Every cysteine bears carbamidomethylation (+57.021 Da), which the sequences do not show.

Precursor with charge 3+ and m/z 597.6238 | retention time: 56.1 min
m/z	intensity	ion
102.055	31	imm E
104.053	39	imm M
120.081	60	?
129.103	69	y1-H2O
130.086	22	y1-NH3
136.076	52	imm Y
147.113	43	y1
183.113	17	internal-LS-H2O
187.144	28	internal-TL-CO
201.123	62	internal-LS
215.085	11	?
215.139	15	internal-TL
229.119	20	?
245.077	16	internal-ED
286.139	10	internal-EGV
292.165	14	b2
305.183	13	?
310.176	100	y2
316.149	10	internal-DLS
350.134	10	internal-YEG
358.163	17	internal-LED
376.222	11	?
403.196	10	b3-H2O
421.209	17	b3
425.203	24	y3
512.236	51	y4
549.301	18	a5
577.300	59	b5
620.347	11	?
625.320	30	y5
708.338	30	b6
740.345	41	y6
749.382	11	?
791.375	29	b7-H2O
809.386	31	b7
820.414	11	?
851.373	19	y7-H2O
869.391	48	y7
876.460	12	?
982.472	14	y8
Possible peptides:
* KYEGVMTLEDLSDYK - near certain, 99%
Formula: C79H123N17O28S
Theoretical neutral mass: 1789.8444 Da
Bonds covered: 12 of 14
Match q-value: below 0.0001
Protein match: Glutathione hydrolase proenzyme (ggt, A0A0B7GPJ9)
Residues whose order the peaks leave open: K1-Y2, G4-V5
Likely interfering peptide: EVFAEMLATGK [z=2] - 229.119 [b2], 305.183 [y3], 376.222 [y4], 620.347 [y6], 749.382 [y7]

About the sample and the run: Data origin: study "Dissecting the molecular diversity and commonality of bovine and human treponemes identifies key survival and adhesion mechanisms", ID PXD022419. Sample conditions: material: cell pellet. The sample was digested using trypsin. Instrument: Q Exactive.